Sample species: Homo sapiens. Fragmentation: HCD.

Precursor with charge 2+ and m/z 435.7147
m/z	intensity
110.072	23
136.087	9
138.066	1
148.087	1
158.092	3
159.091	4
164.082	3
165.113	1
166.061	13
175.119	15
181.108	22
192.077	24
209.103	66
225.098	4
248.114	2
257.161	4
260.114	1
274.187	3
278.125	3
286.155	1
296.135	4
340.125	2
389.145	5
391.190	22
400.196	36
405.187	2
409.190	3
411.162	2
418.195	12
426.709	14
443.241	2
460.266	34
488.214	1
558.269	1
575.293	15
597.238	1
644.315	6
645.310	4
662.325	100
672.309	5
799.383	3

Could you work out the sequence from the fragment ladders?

The precursor ion at m/z 435.7147 carries charge 2+, so its neutral mass is 869.415 Da.

y fragments, read from the C-terminus, starting with one water and one proton (19.018):
y1 175.119: +156.101 = R
y2 274.187: +99.068 = V
y3 460.266: +186.079 = W
y4 575.293: +115.027 = D
y5 662.325: +87.032 = S
y6 799.383: +137.058 = H
From the last y ion to the whole peptide (MH+): 71.04 = A

Here is the b series, read from the N-terminus and starting from a proton (1.007):
b2 209.103: +208.096 = tentatively A + H, order unknown
b3 296.135: +87.032 = S
b4 411.162: +115.027 = D
b5 597.238: +186.076 = W
From the end of the b ladder to the whole peptide (MH+, less water): 255.17 = tentatively R + V, order unknown

Matched peptide: AHSDWVR. Calculated mass: 869.414 Da.

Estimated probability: 0.99
Annotation:
imm(H) 110.07
y1-NH3+ 158.09
imm(W) 159.09
y1+ 175.12
a2+ 181.11
b2+ 209.10
int(HS) 225.10
y2-NH3+ 257.16
y2+ 274.19
b3-H2O+ 278.13
int(WV) 286.16
b3+ 296.14
int(HSD) 340.13
int(SDW) 389.15
y6-H2O++ 391.19
y6++ 400.20
b4+ 411.16
precursor-H2O++ 426.71
y3-NH3+ 443.24
y3+ 460.27
int(SDWV) 488.21
y4-NH3+ 558.27
y4+ 575.29
b5+ 597.24
y5-H2O+ 644.32
y5+ 662.33
y6+ 799.38